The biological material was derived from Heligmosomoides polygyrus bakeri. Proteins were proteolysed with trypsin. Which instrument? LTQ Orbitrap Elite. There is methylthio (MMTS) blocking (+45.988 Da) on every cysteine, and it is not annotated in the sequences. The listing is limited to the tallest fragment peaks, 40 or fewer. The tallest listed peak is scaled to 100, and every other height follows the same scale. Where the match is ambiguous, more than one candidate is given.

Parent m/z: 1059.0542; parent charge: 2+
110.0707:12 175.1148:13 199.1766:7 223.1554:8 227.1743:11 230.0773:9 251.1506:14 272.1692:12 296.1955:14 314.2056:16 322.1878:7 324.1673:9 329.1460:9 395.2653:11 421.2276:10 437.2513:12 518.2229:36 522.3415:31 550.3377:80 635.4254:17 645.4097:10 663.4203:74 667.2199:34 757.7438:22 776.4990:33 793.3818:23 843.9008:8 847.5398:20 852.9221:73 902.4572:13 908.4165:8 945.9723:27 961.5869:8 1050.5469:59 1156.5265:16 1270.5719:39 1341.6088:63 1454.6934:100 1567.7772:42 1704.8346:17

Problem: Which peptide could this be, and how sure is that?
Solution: LLSVHILANTFDNEEVFR (99%)

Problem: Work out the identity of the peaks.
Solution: 110.0707 [imm(H)]; 223.1554 [int(HI-CO)]; 227.1743 [b2]; 230.0773 [int(DN)]; 251.1506 [int(HI)]; 296.1955 [b3-H2O]; 314.2056 [b3]; 322.1878 [y2]; 324.1673 [int(SVH)]; 395.2653 [b4-H2O]; 437.2513 [int(LSVH)]; 522.3415 [a5]; 550.3377 [b5]; 635.4254 [a6]; 645.4097 [b6-H2O]; 663.4203 [b6]; 776.4990 [b7]; 793.3818 [y6]; 847.5398 [b8]; 852.9221 [y14 2+]; 902.4572 [y15 2+]; 908.4165 [y7]; 945.9723 [y16 2+]; 961.5869 [b9]; 1050.5469 [precursor-NH3 2+]; 1156.5265 [y9]; 1270.5719 [y10]; 1341.6088 [y11]; 1454.6934 [y12]; 1567.7772 [y13]; 1704.8346 [y14]

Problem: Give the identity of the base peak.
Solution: The peak at m/z 1454.6934 is assigned to y12, which represents the last 12 residues (LANTFDNEEVFR), charge 1+.

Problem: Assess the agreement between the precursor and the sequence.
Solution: Since the calculated m/z is 1059.0549, the error works out to -0.7 ppm.

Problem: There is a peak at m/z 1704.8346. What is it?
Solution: The peak at m/z 1704.8346 is the ion y14, which here means the last 14 residues (HILANTFDNEEVFR), charge 1+.